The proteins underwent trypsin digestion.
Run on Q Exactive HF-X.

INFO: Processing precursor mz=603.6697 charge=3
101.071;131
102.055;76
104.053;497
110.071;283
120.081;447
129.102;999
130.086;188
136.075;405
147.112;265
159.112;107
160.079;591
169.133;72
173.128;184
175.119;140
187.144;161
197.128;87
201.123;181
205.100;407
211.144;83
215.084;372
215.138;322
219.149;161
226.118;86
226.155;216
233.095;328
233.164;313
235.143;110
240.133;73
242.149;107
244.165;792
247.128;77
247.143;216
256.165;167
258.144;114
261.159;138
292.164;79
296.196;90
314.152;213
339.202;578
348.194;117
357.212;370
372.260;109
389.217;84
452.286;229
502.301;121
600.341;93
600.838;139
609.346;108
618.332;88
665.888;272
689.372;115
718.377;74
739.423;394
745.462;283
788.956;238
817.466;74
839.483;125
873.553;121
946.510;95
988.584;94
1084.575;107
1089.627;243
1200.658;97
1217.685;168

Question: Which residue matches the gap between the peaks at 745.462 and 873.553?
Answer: Peak-to-peak difference 128.091; matches lysine (K), residue mass 128.095.

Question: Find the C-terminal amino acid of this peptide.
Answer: Residue: lysine (K).

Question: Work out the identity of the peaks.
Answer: 147.11: y1 +K | 244.17: y2 +P | 372.26: y3 +K | 745.46: y6 +PLY | 873.55: y7 +K | 988.58: y8 +D | 1089.63: y9 +T | 1217.69: y10 +Q | 609.35: y10^2 | 665.89: y11^2 +I | 739.42: y12^2 +F | 788.96: y13^2 +V | 839.48: y14^2 +T | 233.10: b2 +MT | 129.10: y1-H2O | 130.09: y1-NH3 | 226.16: y2-H2O | 1200.66: y10-NH3 | 600.34: y10-H2O^2 | 600.84: y10-NH3^2 | 215.08: b2-H2O | 314.15: b3-H2O | 205.10: a2 | 173.13: int. TV-CO | 201.12: int. TV | 211.14: int. PL | 219.15: int. VF-CO | 233.16: int. FI-CO | 242.15: int. IQ | 247.14: int. VF | 261.16: int. FI | 292.16: int. YK | 389.22: int. FIQ | 502.30: int. KPLY | 101.07: immonium Q | 104.05: immonium M | 120.08: immonium F | 136.08: immonium Y

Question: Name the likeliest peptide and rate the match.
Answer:
1) MTVFIQTDKPLYKPK [0.99]